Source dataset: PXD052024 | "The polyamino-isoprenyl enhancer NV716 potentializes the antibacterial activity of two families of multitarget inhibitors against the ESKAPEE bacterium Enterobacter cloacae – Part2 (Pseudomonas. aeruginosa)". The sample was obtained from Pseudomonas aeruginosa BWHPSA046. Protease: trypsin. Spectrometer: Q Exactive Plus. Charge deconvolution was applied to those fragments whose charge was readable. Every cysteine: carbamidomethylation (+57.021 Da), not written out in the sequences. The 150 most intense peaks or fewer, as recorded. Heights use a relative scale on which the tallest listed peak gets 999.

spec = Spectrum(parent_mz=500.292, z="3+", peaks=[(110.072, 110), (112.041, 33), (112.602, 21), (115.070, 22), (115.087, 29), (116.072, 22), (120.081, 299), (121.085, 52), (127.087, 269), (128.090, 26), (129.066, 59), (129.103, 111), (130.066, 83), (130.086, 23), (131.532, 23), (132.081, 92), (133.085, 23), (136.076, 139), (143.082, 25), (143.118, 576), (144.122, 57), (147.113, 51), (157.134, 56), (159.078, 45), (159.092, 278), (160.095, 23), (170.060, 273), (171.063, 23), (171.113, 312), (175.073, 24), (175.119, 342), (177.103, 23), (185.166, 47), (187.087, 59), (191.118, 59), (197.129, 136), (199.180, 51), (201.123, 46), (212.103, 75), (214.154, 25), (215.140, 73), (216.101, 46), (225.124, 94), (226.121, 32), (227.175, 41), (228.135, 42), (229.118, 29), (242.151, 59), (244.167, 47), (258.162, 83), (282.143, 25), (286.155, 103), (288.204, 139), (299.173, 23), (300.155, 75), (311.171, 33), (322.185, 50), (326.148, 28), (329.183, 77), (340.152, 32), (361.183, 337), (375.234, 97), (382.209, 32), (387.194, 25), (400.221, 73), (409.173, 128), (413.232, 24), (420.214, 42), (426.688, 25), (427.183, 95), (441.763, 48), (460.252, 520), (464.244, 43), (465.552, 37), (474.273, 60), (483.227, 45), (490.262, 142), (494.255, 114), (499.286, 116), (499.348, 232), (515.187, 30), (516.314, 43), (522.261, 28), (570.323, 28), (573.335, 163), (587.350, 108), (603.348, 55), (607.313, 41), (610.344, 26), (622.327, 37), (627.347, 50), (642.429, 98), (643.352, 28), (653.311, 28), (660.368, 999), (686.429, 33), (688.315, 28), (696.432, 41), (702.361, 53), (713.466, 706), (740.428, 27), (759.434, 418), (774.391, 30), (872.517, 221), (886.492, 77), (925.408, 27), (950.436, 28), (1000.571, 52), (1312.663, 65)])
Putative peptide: AVASAVQIVGLDTVR, 99%
Share of listed intensity explained: 33%
Cleavages seen: 12 of 14
Taxon: Pseudomonas aeruginosa
Peak identities: 143.118: a2 | 144.122: a2 isotope | 171.113: b2 | 175.119: y1 | 214.154: a3 | 242.151: b3 | 299.173: AVQ internal | 311.171: b4-H2O | 329.183: b4 | 375.234: y3 | 382.209: b5-H2O | 400.221: b5 | 490.262: y4 | 603.348: y5 | 627.347: b7 | 660.368: y6 | 740.428: b8 | 759.434: y7 | 872.517: y8 | 1000.571: y9